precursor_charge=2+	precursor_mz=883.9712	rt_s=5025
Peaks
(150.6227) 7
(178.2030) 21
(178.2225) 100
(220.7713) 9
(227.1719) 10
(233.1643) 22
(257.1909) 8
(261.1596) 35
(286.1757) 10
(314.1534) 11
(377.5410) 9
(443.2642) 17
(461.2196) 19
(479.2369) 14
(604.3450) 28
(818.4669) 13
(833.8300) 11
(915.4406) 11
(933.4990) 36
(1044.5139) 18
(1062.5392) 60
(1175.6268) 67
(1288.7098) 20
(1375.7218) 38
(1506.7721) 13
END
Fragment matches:
y4 604.3450
y6 +TL 818.4669
y7 +D 933.4990
y8 +E 1062.5392
y9 +L 1175.6268
y10 +L 1288.7098
y11 +S 1375.7218
y12 +M 1506.7721
b2 +LF 261.1596
b4 +MS 479.2369
y8-H2O 1044.5139
b4-H2O 461.2196
a2 233.1643
int. LSK(+114.04) 443.2642
First choice: LFMSLLEDTLSK(+114.04)QK
Posterior probability: 0.99
Next best: none
Theoretical neutral mass: 1765.9284 Da; Error: -0.3 ppm; Matched intensity: 66%; Bonds covered: 8 of 13; Organism: Homo sapiens; Measured neutral mass: 1765.928 Da

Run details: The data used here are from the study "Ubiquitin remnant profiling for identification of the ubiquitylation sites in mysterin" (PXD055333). Sample source (organism): Homo sapiens. Experimental condition: strain: HEK293T; material: cells; genotype: mysterin RING finger mutant (H4014N) overexpression; extract: K-ε-GG ubiquitin remnant peptide enrichment. The proteins had been digested by trypsin. Note that the data were acquired on Orbitrap Fusion Lumos with HCD fragmentation.